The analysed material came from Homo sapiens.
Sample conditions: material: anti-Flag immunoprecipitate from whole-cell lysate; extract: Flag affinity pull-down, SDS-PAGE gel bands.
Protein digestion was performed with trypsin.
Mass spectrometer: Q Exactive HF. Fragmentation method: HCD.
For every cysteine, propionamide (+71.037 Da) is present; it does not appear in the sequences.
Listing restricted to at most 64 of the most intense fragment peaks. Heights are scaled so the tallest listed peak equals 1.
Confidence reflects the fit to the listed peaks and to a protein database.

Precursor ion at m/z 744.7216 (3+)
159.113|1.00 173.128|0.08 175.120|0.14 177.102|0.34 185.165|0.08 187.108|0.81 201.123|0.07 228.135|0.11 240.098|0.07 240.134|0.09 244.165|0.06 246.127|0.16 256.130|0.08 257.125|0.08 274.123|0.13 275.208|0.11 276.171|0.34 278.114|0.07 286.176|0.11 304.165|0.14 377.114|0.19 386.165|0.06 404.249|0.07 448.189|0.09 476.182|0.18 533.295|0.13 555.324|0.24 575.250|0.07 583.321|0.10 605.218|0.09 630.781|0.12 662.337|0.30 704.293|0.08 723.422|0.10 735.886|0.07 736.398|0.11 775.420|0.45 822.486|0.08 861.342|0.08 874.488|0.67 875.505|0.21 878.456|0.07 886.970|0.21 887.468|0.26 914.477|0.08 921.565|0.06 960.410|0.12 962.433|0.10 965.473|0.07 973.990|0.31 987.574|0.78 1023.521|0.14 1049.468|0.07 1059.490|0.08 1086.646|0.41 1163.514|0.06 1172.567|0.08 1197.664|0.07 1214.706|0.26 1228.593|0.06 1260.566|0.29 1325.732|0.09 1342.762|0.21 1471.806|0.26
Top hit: SVVCSDVEQQVIVIEEEKK (confidence 0.99)
PTMs: only the fixed ones
Chemical formula: C95H162N24O35S
Explained intensity: 67%
Bond coverage: 14 of 18
Organism: Homo sapiens
Neutral mass: 2231.143 Da
Order not fixed by the main ion series: S1-V2, S5-V7
Marked peaks: 275.208 y2 | 404.249 y3 | 533.295 y4 | 662.337 y5 | 775.420 y6 | 874.488 y7 | 987.574 y8 | 1086.646 y9 | 1214.706 y10 | 1342.762 y11 | 1471.806 y12 | 736.398 y12 2+ | 886.970 y15 2+ | 973.990 y16 2+ | 1023.521 y17 2+ | 187.108 b2 | 286.176 b3 | 1197.664 y10-NH3 | 1325.732 y11-NH3 | 878.456 y15-NH3 2+ | 965.473 y16-NH3 2+ | 159.113 a2 | 228.135 internal QV | 246.127 internal VC-CO | 257.125 internal QQ | 274.123 internal VC | 377.114 internal CSD | 386.165 internal EQQ | 476.182 internal VCSD | 887.468 y15 2+ isotope